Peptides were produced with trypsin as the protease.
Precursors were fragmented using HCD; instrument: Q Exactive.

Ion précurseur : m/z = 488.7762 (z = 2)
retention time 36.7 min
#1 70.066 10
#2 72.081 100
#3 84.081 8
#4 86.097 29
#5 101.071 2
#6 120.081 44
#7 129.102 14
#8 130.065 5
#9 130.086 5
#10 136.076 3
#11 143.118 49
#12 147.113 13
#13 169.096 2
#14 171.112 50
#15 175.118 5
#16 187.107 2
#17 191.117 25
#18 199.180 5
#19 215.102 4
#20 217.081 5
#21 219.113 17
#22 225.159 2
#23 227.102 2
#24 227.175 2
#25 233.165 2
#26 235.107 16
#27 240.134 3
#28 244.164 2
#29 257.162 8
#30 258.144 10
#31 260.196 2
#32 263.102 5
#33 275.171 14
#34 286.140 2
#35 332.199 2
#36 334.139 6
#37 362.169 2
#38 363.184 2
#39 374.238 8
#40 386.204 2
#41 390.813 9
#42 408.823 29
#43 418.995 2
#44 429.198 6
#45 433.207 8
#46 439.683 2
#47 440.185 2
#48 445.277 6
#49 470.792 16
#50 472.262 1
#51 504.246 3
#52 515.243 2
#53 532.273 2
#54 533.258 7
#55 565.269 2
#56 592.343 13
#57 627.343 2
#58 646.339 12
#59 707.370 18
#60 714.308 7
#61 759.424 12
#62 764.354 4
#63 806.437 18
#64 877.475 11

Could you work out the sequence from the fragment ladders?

At charge 2+, a precursor m/z of 488.7762 gives a neutral mass of 975.538 Da.

With water plus a proton (19.018) as the starting point, the y ladder from the C-terminus reads:
y1 147.113: +128.095 = K
y2 275.171: +128.058 = Q
y3 374.238: +99.067 = V
y4 445.277: +71.039 = A
y5 592.343: +147.066 = F
y6 707.370: +115.027 = D
y7 806.437: +99.067 = V
y8 877.475: +71.038 = A
MH+ - last y ion: 99.07 = V

The b ions, taken from the N-terminus, build up from a proton (1.007):
b2 171.112: +170.105 = tentatively A + V, or G + L/I, order unknown
b(n) 532.273: +361.161 = an unassigned stretch

Match: VAVDFAVQK, calculated mass 975.539 Da.

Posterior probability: 0.99
Fragment matches:
imm. V: 72.081
imm. K-NH3: 84.081
imm. Q: 101.071
imm. F: 120.081
y1-H2O: 129.102
y1-NH3: 130.086
a2: 143.118
y1: 147.113
b2: 171.112
int VD-CO: 187.107
int FA-CO: 191.117
int VD: 215.102
int FA: 219.113
int DF-CO: 235.107
y2-H2O: 257.162
y2-NH3: 258.144
int DF: 263.102
y2: 275.171
int AVD: 286.140
int DFA: 334.139
int VDF: 362.169
y3: 374.238
int AVDF: 433.207
y4: 445.277
b5: 532.273
y5: 592.343
y6: 707.370
y7: 806.437
y8: 877.475